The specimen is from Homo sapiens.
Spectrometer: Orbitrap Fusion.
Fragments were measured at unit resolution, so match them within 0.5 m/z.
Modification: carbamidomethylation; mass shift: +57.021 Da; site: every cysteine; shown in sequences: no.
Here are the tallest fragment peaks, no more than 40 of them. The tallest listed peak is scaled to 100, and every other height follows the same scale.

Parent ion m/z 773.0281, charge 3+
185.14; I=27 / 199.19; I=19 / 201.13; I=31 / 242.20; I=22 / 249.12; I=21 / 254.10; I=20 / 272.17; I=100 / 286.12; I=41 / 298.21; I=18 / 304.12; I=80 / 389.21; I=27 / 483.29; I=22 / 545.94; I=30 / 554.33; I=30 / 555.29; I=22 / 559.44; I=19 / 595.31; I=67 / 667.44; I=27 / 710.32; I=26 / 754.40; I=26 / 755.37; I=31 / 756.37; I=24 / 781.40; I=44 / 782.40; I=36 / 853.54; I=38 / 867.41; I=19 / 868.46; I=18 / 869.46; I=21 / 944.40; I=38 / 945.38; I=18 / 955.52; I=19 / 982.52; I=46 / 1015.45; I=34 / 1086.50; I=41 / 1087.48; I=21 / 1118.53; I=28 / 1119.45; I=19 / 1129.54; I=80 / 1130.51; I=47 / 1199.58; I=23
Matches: {"LQDFHQWYLAAYADHADSR[Label:13C(6)15N(4)]": "very high"}
Molecular formula: C99[13C]6H143N25[15N]4O31
Theoretical neutral mass: 2316.0587 Da
Mass error: +1.6 ppm
Intensity explained: 43%
Protein match: Condensin-2 complex subunit H2 (NCAPH2, Q6IBW4)
Location: 359-377
Precursor neutral mass: 2316.062 Da
Matched peaks:
y2	272.17
y5	595.31
y7	781.40
y10	1086.50
y8	944.40
y9	1015.45
b8	1118.53
y1	185.14
y6	710.32
y11	1199.58
b2	242.20
y10 M+1	1087.48
y2-18	254.10
b7	955.52
b8 M+1	1119.45
y5^2+	298.21
y8 M+1	945.38